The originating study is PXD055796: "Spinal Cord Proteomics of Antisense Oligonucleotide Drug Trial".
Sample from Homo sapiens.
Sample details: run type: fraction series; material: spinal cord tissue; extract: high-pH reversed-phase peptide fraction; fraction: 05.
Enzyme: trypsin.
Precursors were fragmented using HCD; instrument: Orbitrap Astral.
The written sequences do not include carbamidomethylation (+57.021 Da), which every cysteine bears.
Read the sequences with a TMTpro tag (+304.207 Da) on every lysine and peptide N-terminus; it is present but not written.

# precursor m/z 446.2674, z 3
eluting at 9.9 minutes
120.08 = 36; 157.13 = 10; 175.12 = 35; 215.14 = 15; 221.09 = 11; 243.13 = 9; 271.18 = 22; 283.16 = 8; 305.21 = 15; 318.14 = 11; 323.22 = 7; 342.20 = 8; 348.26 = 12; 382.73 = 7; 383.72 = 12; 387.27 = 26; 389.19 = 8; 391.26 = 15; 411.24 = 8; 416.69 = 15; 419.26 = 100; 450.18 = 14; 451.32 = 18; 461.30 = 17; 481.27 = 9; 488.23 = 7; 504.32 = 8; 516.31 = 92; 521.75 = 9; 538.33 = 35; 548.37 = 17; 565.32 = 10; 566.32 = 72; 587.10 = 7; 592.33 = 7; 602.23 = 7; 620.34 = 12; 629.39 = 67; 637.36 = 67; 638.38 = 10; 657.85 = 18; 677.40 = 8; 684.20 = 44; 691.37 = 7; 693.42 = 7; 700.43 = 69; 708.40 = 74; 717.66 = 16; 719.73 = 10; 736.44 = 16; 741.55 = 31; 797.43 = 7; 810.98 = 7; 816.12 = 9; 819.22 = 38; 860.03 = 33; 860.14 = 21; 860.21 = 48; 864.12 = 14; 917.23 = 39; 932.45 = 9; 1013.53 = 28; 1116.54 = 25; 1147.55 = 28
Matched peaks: [(175.12, "y1+ +R"), (387.27, "y3+ +VL"), (516.31, "y4+ +E"), (629.39, "y5+ +L"), (700.43, "y6+ +A"), (419.26, "b1+ +N"), (566.32, "b2+ +F"), (637.36, "b3+ +A"), (708.40, "b4+ +A"), (271.18, "y2-NH3+"), (691.37, "b4-NH3+"), (391.26, "a1+"), (538.33, "a2+"), (215.14, "int LE-CO"), (243.13, "int LE"), (342.20, "int LEV"), (120.08, "imm. F"), (305.21, "tag ion")]
Leading candidate: NFAALEVLR
Match probability: 99%
Modified residues: only the fixed ones; Precursor error: -2.4 ppm; Cleavages seen: 7 of 8; Organism: Homo sapiens